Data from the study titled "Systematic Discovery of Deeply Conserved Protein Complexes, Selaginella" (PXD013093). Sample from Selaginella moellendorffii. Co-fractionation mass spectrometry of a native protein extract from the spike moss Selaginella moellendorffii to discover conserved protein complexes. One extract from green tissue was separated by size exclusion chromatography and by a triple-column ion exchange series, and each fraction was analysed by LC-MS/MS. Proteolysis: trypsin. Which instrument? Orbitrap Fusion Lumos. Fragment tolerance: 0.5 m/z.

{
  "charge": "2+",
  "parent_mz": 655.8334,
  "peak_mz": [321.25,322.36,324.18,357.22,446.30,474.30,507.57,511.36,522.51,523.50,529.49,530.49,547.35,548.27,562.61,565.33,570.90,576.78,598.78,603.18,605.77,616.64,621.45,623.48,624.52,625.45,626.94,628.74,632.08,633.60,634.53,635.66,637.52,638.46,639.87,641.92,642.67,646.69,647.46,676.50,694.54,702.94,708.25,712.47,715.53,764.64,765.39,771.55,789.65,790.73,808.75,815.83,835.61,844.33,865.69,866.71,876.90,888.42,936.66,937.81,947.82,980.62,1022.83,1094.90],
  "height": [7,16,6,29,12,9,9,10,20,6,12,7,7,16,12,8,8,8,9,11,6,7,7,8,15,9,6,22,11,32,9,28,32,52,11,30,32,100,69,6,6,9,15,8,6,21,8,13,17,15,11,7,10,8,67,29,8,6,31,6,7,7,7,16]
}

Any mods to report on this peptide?
No.

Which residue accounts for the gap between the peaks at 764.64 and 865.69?
It works out to 101.05, which fits threonine (T) (residue mass 101.05).

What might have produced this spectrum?
TDSAATLESLFR
Confidence in the match: confident
Could also be: none

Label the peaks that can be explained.
* 322.36 = y2
* 446.30 = b5
* 522.51 = y4
* 523.50 = y4 13C
* 529.49 = b6-H2O
* 547.35 = b6
* 548.27 = y10 2+
* 646.69 = precursor-H2O 2+
* 764.64 = y6
* 771.55 = b8-H2O
* 789.65 = b8
* 865.69 = y7
* 866.71 = y7 13C
* 936.66 = y8
* 937.81 = y8 13C
* 1094.90 = y10

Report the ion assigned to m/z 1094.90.
Identity of m/z 1094.90: y10 - the last 10 residues (SAATLESLFR), charge 1+.

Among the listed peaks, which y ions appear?
y2, y4, y6, y7, y8 and y10.

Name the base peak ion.
The ion precursor-H2O 2+ gives the peak at m/z 646.69; it corresponds to the whole peptide after loss of water.

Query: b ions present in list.
b5, b6 and b8.